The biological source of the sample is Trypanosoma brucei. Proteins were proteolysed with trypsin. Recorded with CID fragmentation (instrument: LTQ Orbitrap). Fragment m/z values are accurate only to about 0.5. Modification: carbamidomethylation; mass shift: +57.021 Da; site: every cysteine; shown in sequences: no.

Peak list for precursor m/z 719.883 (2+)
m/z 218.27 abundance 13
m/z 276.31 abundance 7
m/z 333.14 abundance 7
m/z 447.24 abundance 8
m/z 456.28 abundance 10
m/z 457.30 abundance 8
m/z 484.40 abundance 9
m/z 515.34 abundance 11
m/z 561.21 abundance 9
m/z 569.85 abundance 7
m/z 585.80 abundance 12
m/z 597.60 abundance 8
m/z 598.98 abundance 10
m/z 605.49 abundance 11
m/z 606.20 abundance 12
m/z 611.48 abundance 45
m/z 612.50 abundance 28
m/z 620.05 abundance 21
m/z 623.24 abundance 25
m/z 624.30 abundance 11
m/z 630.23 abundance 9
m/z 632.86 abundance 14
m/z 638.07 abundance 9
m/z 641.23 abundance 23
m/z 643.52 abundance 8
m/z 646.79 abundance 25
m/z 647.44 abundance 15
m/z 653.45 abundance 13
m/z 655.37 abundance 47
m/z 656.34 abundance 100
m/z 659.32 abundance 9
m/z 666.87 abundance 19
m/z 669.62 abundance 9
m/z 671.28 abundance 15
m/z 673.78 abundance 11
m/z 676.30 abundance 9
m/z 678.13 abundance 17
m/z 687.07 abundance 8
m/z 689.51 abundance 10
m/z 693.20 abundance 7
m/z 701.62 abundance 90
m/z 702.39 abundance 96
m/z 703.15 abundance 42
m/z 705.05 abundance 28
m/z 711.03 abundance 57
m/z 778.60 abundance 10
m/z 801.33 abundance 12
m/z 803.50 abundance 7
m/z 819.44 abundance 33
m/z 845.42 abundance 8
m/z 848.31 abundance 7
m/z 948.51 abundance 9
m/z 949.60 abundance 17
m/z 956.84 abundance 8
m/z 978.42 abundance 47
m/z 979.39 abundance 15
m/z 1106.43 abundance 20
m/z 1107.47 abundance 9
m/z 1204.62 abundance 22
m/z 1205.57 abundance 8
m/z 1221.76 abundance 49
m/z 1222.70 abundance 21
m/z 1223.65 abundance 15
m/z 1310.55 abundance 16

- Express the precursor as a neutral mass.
  Neutral mass: 1437.751 Da; formula: (m/z − 1.00728) × 2.

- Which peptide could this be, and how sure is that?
  KSFQESASIKDAK
Confidence: high

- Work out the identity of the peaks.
  218.27: y2, 333.14: y3, 819.44: y8, 948.51: y9, 1310.55: y12, 620.05: b5, 978.42: b9, 1106.43: b10, 1221.76: b11, 611.48: b11²⁺, 643.52: y6-H2O, 801.33: y8-H2O, 848.31: b8-NH3, 1204.62: b11-NH3, 646.79: b12²⁺ or y12-H2O²⁺, 711.03: p-H2O²⁺, 979.39: b9 isotope, 1107.47: b10 isotope, 1222.70: b11 isotope